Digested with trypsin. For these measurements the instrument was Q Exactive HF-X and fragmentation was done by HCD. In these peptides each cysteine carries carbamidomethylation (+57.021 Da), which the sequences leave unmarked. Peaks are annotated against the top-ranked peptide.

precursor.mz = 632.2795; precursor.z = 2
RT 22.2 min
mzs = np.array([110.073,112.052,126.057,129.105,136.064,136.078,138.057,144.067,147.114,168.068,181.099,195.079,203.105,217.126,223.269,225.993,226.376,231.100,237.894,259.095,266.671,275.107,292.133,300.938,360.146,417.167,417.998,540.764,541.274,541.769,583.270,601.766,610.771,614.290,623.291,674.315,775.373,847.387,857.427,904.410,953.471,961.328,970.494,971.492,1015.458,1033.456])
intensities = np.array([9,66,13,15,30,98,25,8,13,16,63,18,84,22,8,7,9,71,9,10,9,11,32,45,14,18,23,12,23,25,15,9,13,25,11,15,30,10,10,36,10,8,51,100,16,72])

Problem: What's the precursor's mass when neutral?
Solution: Evaluating 2 × (m/z − 1.00728) gives 1262.544 Da.

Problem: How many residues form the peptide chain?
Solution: The peptide is 11 residues long.

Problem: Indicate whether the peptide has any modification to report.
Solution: No reportable modification.

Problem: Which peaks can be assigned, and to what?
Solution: y4 at 417.17 | y6 at 674.32 | y7 at 775.37 | y8 at 904.41 | y9 at 1033.46 | b2 at 231.10 | b3 at 360.15 | b7 at 847.39 | y9-18 at 1015.46 | a2 at 203.11

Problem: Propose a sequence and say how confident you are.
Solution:
- TEEETTRPADD [0.99]

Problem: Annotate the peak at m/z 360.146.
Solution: m/z 360.146: b3, the first 3 residues (TEE), charge 1+.

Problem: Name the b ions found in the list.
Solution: b2, b3 and b7.

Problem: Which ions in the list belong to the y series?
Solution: y4, y6, y7, y8 and y9.

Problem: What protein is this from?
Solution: Elongation factor G (fusA, A0A2R7ZU98, Carnobacterium divergens), residues 295 to 305; it is shared, with other genes numbering 1.